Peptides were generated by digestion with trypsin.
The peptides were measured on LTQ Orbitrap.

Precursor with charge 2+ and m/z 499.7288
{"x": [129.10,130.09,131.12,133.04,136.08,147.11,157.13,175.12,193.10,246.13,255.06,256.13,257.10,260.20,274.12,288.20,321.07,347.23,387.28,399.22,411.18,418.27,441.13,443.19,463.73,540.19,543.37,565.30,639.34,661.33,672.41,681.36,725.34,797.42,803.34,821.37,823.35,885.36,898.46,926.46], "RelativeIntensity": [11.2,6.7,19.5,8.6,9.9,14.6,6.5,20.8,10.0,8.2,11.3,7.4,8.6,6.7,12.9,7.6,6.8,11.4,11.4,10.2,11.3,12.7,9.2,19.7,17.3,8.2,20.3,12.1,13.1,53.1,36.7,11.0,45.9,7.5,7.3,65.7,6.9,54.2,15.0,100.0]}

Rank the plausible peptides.
* IC[+57.0215]C[+57.0215]M[+15.9949]ASLK (confidence 99%)

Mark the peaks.
m/z 129.10: y1-H2O
m/z 130.09: y1-NH3
m/z 133.04: immonium C(cam)
m/z 147.11: y1
m/z 246.13: a2
m/z 260.20: y2
m/z 274.12: b2
m/z 347.23: y3
m/z 411.18: y7-CH4SO++
m/z 418.27: y4
m/z 443.19: y7++
m/z 565.30: y5
m/z 661.33: y6-CH4SO
m/z 725.34: y6
m/z 821.37: y7-CH4SO
m/z 885.36: y7

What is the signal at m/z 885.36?
The peak at m/z 885.36 is the ion y7, which here means the last 7 residues (CCMASLK), charge 1+.

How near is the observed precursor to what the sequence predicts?
m/z (calc) = 499.7270; error = +3.6 ppm.

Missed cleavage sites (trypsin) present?
None were missed.

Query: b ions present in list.
b2.